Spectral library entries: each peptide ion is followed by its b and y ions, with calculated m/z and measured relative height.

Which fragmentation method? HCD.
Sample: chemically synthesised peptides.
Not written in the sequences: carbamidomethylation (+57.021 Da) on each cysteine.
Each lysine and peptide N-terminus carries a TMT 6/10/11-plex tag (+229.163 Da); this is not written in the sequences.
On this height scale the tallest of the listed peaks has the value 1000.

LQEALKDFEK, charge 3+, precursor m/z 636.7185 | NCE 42
> 343.254; 680 "b1"
> 376.276; 630 "y1"
> 471.313; 450 "b2"
> 505.318; 280 "y2"
> 562.839; 140 "y5(2+)"
> 571.371; 150 "b6(2+)"
> 600.355; 640 "b3"
> 619.381; 140 "y6(2+)"
> 628.884; 750 "b7(2+)"
> 652.387; 1000 "y3"
> 654.900; 290 "y7(2+)"
> 671.393; 600 "b4"
> 702.419; 80 "b8(2+)"
> 719.421; 190 "y8(2+)"
> 766.940; 150 "b9(2+)"
> 767.414; 560 "y4"
> 783.451; 340 "y9(2+)"
> 784.477; 320 "b5"
> 1124.672; 90 "y5"
> 1237.756; 60 "y6"
> 1256.761; 30 "b7"
> 1308.793; 40 "y7"
> 1437.835; 30 "y8"

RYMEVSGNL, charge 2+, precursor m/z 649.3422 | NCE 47
> 132.102; 160 "y1"
> 246.145; 50 "y2"
> 386.271; 350 "b1"
> 405.212; 1000 "b4(2+)"
> 454.747; 100 "b5(2+)"
> 489.267; 100 "y5"
> 498.263; 160 "b6(2+)"
> 526.773; 120 "b7(2+)"
> 549.335; 50 "b2"
> 680.375; 150 "b3"
> 809.418; 460 "b4"
> 908.486; 50 "b5"
> 1052.540; 60 "b7"

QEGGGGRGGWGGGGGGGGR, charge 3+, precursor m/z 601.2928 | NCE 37
> 175.119; 333 "y1"
> 358.229; 294 "b1"
> 436.233; 314 "b7(2+)"
> 460.226; 157 "y6"
> 487.271; 333 "b2"
> 517.248; 196 "y7"
> 544.293; 118 "b3"
> 574.269; 353 "y8"
> 586.294; 177 "b10(2+)"
> 614.805; 78 "b11(2+)"
> 629.793; 118 "y16(2+)"
> 631.291; 1000 "y9"
> 658.304; 941 "y17(2+)"
> 671.826; 118 "b13(2+)"
> 700.337; 157 "b14(2+)"
> 715.357; 137 "b6"
> 722.825; 726 "y18(2+)"
> 728.848; 157 "b15(2+)"
> 757.358; 235 "b16(2+)"
> 785.869; 412 "b17(2+)"
> 814.380; 745 "b18(2+)"
> 817.370; 137 "y10"
> 874.391; 196 "y11"
> 931.413; 373 "y12"

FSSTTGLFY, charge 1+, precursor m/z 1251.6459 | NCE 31
> 329.150; 40 "y2"
> 377.239; 280 "b1"
> 464.271; 250 "b2"
> 551.303; 270 "b3"
> 652.350; 380 "b4"
> 753.398; 370 "b5"
> 810.419; 970 "b6"
> 923.504; 1000 "b7"
> 1070.572; 460 "b8"

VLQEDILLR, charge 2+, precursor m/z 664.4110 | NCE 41
> 175.119; 740 "y1"
> 288.203; 80 "y2"
> 329.239; 380 "b1"
> 401.287; 80 "y3"
> 442.323; 220 "b2"
> 514.371; 600 "y4"
> 570.381; 190 "b3"
> 629.398; 120 "y5"
> 699.424; 110 "b4"
> 758.441; 50 "y6"
> 814.451; 1000 "b5"
> 886.499; 90 "y7"
> 927.535; 270 "b6"
> 999.583; 240 "y8"
> 1040.619; 120 "b7"

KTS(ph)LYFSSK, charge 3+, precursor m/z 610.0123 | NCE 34
> 294.218; 180 "b1(2+)"
> 344.742; 220 "b2(2+)"
> 376.276; 350 "y1"
> 428.241; 110 "b3(2+)"
> 463.308; 420 "y2"
> 550.340; 1000 "y3"
> 566.314; 270 "b5(2+)"
> 587.428; 80 "b1"
> 639.849; 100 "b6(2+)"
> 697.408; 770 "y4"
> 860.472; 320 "y5"
> 973.556; 180 "y6"

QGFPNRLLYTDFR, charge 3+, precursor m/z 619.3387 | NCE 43
> 120.081; 240 "imm. F"
> 175.119; 270 "y1"
> 322.187; 1000 "y2"
> 358.229; 90 "b1"
> 415.250; 150 "b2"
> 437.214; 20 "y3"
> 465.261; 90 "b6(2+)"
> 521.803; 20 "b7(2+)"
> 538.262; 20 "y4"
> 562.319; 250 "b3"
> 578.345; 40 "b8(2+)"
> 659.877; 20 "b9(2+)"
> 701.325; 40 "y5"
> 767.914; 70 "b11(2+)"
> 773.414; 20 "b5"
> 814.409; 40 "y6"
> 841.449; 10 "b12(2+)"
> 927.493; 20 "y7"

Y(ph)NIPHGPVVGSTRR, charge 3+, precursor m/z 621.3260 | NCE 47
> 175.119; 420 "y1"
> 331.220; 10 "y2"
> 436.259; 30 "y8(2+)"
> 464.770; 30 "y9(2+)"
> 467.723; 50 "b5(2+)"
> 473.200; 180 "b1"
> 496.234; 40 "b6(2+)"
> 519.300; 50 "y4"
> 533.299; 20 "y10(2+)"
> 576.321; 30 "y5"
> 581.826; 20 "y11(2+)"
> 587.243; 1000 "b2"
> 672.339; 500 "b10(2+)"
> 675.390; 20 "y6"
> 700.327; 500 "b3"
> 797.380; 30 "b4"
> 871.511; 10 "y8"
> 928.532; 20 "y9"
> 934.439; 10 "b5"